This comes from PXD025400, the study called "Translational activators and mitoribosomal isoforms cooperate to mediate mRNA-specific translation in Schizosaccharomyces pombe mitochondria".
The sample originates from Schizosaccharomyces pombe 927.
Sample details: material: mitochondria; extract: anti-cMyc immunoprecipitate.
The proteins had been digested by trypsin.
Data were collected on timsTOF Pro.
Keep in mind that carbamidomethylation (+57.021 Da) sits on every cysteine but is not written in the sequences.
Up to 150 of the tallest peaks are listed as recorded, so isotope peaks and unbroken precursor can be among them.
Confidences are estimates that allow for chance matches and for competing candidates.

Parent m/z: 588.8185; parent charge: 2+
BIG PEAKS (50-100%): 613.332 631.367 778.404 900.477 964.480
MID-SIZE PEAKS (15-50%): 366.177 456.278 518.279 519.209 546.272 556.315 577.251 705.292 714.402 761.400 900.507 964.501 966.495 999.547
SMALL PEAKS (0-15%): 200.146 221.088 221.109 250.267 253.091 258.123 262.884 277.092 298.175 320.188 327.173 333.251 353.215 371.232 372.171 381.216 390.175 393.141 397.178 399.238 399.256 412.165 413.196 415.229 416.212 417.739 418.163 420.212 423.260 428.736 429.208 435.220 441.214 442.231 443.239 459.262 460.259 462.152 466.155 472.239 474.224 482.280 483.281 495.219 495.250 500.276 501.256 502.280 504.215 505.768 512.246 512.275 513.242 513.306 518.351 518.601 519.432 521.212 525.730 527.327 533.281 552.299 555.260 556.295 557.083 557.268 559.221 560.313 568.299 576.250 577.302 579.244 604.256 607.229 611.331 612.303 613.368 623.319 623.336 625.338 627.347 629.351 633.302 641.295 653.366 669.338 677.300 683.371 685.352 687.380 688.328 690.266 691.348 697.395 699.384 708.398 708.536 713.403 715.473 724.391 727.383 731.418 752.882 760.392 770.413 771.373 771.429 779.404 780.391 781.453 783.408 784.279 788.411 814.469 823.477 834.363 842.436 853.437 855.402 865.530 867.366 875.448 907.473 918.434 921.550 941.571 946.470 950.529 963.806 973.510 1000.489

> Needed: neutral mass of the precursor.
From (m/z − 1.00728) × 2 we get 1175.622 Da.

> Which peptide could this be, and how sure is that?
IVWM[+15.9949]LEELK
Estimated confidence: 99%
Other possibilities: none in contention

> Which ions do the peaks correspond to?
y3-H2O at 371.232, b3 at 399.238, y7-NH3²⁺ at 474.224, b4-CH4SO at 482.280, y4-H2O at 500.276, y4-NH3 at 501.256, y4 at 518.279, int M[+15.9949]LEE at 519.209, b4 at 546.272, int WM[+15.9949]LE at 576.250, y5 at 631.367, y6-CH4SO at 714.402, y6-H2O at 760.392, y6 at 778.404, y6 13C at 779.404, b6 at 788.411, y7-CH4SO at 900.477, y7-H2O at 946.470, y7 at 964.480, y8-CH4SO at 999.547

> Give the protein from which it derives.
Glutathione S-transferase 3 (gst3, Q9P6M1), residues 15 to 23.

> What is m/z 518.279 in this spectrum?
Assignment for m/z 518.279: y4, i.e. the last 4 residues (EELK), charge 1+.

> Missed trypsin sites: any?
No.

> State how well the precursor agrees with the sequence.
The m/z should be 588.8203 in theory, so the error is -3.0 ppm.